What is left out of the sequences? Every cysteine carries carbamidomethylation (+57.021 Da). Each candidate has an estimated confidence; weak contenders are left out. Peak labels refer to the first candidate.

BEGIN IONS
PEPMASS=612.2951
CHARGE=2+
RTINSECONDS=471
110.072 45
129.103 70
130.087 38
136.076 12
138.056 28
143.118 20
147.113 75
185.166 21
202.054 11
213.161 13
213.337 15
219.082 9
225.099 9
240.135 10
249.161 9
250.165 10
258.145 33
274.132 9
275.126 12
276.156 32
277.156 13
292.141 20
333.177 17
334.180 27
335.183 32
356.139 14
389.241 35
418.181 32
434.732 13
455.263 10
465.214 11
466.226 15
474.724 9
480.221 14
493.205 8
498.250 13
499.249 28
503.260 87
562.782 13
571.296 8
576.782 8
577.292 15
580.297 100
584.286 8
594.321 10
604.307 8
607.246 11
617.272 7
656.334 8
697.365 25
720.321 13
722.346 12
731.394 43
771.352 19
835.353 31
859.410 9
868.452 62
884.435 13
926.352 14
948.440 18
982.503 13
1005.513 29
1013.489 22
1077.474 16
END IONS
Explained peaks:
H immonium: 110.072
y1-H2O+: 129.103
y1-NH3+: 130.087
y1+: 147.113
b2+: 219.082
y2-H2O+: 258.145
HH internal: 275.126
y2+: 276.156
b3-CH4SO+: 292.141
b3+: 356.139
y3+: 389.241
b7++: 418.181
y7++: 434.732
b8++: 474.724
HNID internal: 480.221
b4+: 493.205
y8++: 503.260
y9++: 576.782
precursor-CH4SO++: 580.297
b5+: 607.246
b6+: 720.321
y6+: 731.394
b7-CH4SO+: 771.352
b7+: 835.353
y7+: 868.452
b8-CH4SO+: 884.435
b8+: 948.440
y8+: 1005.513
b9-CH4SO+: 1013.489
b9+: 1077.474
Top hit: AM[Oxidation]HHNIDLEK
Conf.: 0.99
Not ruled out: none in contention
PTMs: oxidation on M2
Monoisotopic mass: 1222.5765 Da
Error: -0.7 ppm
Matched intensity: 66%
Protein match: Aspartate--tRNA ligase, cytoplasmic (dars1, A0AUR8)
Species: Danio rerio

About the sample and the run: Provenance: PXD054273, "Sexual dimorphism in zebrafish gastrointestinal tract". The biological material was derived from Danio rerio. GI tract homogenized in 1% SDS with sonication; proteins run ~2 cm into 12% SDS-PAGE, in-gel reduction, alkylation and trypsin digestion; peptides extracted with formic acid/acetonitrile; label-free LC-MS/MS on Q Exactive HF. Experimental condition: material: gastrointestinal tract. Cleaved with trypsin. Instrument used: Q Exactive HF. Fragmentation used: HCD.